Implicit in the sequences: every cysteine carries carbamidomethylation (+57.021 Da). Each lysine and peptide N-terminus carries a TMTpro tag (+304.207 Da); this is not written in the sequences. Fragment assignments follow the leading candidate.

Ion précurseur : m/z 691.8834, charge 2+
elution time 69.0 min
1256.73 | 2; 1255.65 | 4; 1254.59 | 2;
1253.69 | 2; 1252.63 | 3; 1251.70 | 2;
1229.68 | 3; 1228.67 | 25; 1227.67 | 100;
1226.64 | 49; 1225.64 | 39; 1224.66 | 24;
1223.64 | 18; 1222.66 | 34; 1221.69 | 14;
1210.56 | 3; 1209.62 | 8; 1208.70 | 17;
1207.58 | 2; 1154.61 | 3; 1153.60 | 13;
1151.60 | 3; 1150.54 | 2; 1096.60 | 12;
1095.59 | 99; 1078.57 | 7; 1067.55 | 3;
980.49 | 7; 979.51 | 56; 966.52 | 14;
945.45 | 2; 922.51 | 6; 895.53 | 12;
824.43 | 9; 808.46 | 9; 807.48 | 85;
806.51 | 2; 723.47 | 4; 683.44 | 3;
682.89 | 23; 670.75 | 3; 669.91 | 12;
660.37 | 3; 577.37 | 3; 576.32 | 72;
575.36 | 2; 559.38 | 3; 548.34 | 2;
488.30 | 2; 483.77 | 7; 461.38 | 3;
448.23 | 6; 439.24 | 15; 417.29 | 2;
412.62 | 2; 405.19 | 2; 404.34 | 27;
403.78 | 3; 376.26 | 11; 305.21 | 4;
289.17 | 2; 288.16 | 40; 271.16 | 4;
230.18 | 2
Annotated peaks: 288.16 y2 +IR, 417.29 y3 +E, 488.30 y4 +A, 559.38 y5 +A, 660.37 y6 +T, 807.48 y7 +F, 922.51 y8 +D, 979.51 y9 +G, 404.34 b1 +V, 461.38 b2 +G, 576.32 b3 +D, 723.47 b4 +F, 824.43 b5 +T, 895.53 b6 +A, 966.52 b7 +A, 1095.59 b8 +E, 1208.70 b9 +I, 806.51 b5-18, 1078.57 b8-17, 376.26 a1, 548.34 a3, 1067.55 a8, 682.89 precursor-18^2, 405.19 b1 isotope, 577.37 b3 isotope, 808.46 y7 isotope, 980.49 y9 isotope, 1096.60 b8 isotope, 1209.62 b9 isotope
Rank 1: VGDFTAAEIR, 99%
Error: -0.3 ppm | Intensity explained: 57% | Backbone bonds with an ion: 9 of 9 | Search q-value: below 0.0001 | Observed mass: 1381.752 Da

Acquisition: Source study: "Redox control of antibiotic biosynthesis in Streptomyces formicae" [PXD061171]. organism=Streptomyces formicae. Sample details: material: whole-cell biomass; medium: SFM agar; time: 5 days growth. Proteolytic enzyme: trypsin. The fragmentation method was CID, and the measurements were made on Orbitrap Eclipse. MS2 resolution: low (0.5 m/z tolerance).